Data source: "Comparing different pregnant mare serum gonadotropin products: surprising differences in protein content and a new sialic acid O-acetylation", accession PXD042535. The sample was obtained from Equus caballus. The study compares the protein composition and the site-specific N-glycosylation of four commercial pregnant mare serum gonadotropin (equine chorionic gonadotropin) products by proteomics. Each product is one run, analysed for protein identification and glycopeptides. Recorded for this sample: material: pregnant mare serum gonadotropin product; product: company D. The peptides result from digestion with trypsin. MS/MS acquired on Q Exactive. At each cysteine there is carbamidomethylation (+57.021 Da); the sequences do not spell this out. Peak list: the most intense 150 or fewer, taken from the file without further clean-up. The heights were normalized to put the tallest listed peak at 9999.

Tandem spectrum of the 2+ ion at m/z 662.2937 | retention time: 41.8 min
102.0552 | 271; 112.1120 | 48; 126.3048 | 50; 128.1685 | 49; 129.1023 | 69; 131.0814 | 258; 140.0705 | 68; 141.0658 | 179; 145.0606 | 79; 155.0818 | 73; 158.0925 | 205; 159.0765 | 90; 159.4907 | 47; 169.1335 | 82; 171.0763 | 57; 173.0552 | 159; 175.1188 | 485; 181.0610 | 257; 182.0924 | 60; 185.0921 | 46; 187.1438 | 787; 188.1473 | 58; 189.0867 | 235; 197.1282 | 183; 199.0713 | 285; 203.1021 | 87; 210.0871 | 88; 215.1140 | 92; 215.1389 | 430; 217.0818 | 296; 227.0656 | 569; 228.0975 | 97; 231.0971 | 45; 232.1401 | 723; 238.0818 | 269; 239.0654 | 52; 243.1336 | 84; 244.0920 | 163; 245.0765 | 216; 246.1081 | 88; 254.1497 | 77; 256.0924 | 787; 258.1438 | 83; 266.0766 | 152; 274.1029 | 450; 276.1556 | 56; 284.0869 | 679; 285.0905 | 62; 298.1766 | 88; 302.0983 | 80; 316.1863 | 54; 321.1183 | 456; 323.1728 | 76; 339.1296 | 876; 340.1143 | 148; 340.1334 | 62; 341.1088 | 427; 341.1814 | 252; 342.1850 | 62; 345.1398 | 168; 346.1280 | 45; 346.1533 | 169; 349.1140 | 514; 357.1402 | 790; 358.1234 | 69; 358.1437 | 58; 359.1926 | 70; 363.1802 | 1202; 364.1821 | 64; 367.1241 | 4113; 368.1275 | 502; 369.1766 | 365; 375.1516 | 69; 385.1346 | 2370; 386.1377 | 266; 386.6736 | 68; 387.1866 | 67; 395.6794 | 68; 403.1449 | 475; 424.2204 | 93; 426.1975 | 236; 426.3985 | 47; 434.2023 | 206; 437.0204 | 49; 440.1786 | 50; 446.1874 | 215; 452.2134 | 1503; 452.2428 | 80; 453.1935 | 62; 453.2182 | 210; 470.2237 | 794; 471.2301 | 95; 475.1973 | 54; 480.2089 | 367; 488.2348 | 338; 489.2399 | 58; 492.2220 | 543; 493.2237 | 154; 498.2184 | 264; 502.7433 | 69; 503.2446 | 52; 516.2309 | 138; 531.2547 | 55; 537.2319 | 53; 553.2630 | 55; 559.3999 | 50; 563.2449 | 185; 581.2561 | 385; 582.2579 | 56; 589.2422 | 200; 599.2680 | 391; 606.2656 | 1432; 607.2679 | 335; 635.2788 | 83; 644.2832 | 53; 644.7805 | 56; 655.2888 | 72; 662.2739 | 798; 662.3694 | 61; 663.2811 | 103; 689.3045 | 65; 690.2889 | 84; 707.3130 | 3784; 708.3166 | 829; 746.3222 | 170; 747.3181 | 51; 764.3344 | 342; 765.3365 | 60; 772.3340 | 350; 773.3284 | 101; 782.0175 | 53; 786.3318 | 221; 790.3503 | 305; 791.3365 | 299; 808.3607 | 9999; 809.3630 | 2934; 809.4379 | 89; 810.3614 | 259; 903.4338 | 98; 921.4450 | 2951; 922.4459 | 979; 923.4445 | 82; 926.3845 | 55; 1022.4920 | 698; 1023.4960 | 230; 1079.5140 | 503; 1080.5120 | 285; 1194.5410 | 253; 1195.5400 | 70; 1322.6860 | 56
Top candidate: EN(+0.98)GTITTNEMGR [99%]
PTMs: deamidation on N2
Formula: C51H86N16O23S
Bonds covered: 11 of 11
Protein: Lipocalin/cytosolic fatty-acid binding domain-containing protein (LOC100050100, A0A9L0RPN5)
Position in protein: 102-113
Measured neutral mass: 1322.573 Da
Order not shown by the fragments: none
Peak assignments: 102.0552 (a1) | 131.0814 (int. GT-28) | 141.0658 (int. GT-18) | 145.0606 (int. N(+0.98)G-28) | 158.0925 (y1-17) | 159.0765 (int. GT) | 173.0552 (int. N(+0.98)G) | 175.1188 (y1) | 185.0921 (int. TT-18) | 187.1438 (int. TI-28) | 188.1473 (int. TI-28 13C) | 197.1282 (int. TI-18) | 203.1021 (int. TT) | 215.1140 (y2-17) | 215.1389 (int. TI) | 217.0818 (a2) | 227.0656 (b2-18) | 232.1401 (y2) | 244.0920 (int. NE) | 245.0765 (b2) | 274.1029 (a3) | 284.0869 (b3-18) | 285.0905 (b3-18 13C) | 298.1766 (int. TIT-18) | 302.0983 (b3) | 316.1863 (int. TIT) | 345.1398 (int. TNE) | 346.1533 (y3-17) | 363.1802 (y3) | 364.1821 (y3 13C) | 375.1516 (a4) | 385.1346 (b4-18) | 386.1377 (b4-18 13C) | 387.1866 (int. N(+0.98)GTI) | 395.6794 (y7-18(2+)) | 403.1449 (b4) | 446.1874 (int. TTNE) | 475.1973 (y4-17) | 488.2348 (a5) | 489.2399 (a5 13C) | 492.2220 (y4) | 493.2237 (y4 13C) | 498.2184 (b5-18) | 502.7433 (y9-18(2+)) | 503.2446 (y9-18(2+) 13C) | 516.2309 (b5) | 531.2547 (y10-18(2+)) | 589.2422 (y5-17) | 599.2680 (b6-18) | 606.2656 (y5) | 607.2679 (y5 13C) | 689.3045 (y6-18) | 690.2889 (y6-17) | 707.3130 (y6) | 708.3166 (y6 13C) | 790.3503 (y7-18) | 791.3365 (y7-17) | 808.3607 (y7) | 809.3630 (y7 13C) | 810.3614 (y7 13C2) | 903.4338 (y8-18) | 921.4450 (y8) | 922.4459 (y8 13C) | 923.4445 (y8 13C2) | 1022.4920 (y9) | 1023.4960 (y9 13C) | 1079.5140 (y10) | 1080.5120 (y10 13C) | 1194.5410 (y11) | 1195.5400 (y11 13C)